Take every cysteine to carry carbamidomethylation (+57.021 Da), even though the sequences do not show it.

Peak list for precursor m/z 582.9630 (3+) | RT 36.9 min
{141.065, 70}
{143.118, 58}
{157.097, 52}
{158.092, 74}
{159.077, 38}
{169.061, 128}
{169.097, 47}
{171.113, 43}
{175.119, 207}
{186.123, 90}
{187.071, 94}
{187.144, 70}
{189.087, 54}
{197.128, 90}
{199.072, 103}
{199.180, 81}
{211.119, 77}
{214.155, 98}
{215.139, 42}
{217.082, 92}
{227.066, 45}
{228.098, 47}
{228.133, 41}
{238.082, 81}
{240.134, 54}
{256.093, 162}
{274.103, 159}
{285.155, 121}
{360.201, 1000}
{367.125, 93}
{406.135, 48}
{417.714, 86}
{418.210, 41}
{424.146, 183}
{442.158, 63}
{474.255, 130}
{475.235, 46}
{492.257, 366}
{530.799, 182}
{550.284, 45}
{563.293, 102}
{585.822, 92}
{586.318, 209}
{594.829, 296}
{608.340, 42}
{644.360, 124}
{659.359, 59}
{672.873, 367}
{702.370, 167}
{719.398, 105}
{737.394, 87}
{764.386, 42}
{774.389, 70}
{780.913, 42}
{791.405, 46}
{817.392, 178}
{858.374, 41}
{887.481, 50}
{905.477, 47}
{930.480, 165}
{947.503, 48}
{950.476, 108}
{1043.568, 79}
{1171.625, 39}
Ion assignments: 175.12 y1 +R, 492.26 y4 +PYG, 719.40 y6 +AR, 360.20 y6(2+), 417.71 y7(2+) +D, 947.50 y8 +L, 474.26 y8(2+), 530.80 y9(2+) +I, 594.83 y10(2+) +Q, 644.36 y11(2+) +V, 672.87 y12(2+) +G, 737.39 y13(2+) +E, 780.91 y14(2+) +S, 187.07 b2 +EG, 274.10 b3 +S, 158.09 y1-17, 475.24 y4-17, 702.37 y6-17, 817.39 y7-17, 930.48 y8-17, 1043.57 y9-17, 1171.63 y10-17, 585.82 y10-18(2+), 586.32 y10-17(2+), 169.06 b2-18, 256.09 b3-18, 442.16 b5-18, 159.08 a2, 157.10 int(GV), 189.09 int(SE-28), 199.07 int(SE-18), 217.08 int(SE), 228.13 int(VQ), 285.16 int(GVQ)
Assignment: EGSEGVQILDARPYGR (very high)
Modifications: none
Elemental formula: C74H119N23O26
Monoisotopic mass: 1745.8697 Da
Share of listed intensity explained: 72%
Bond coverage: 11 of 15
Protein's organism: Madurella mycetomatis
Order not shown by the fragments: E1-G2, A11-R12, P13-G15

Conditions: The sample was obtained from Madurella mycetomatis. The sample: strain: MM55; material: mycelia; treatment: iron limitation; time: 7 days; medium: iron-deplete yeast nitrogen base with glucose and glutamine, pH 6.5; extract: SDS lysate, FASP tryptic digest. Proteins were subjected to digestion with trypsin. The spectra come from Q Exactive, and fragmentation was by HCD.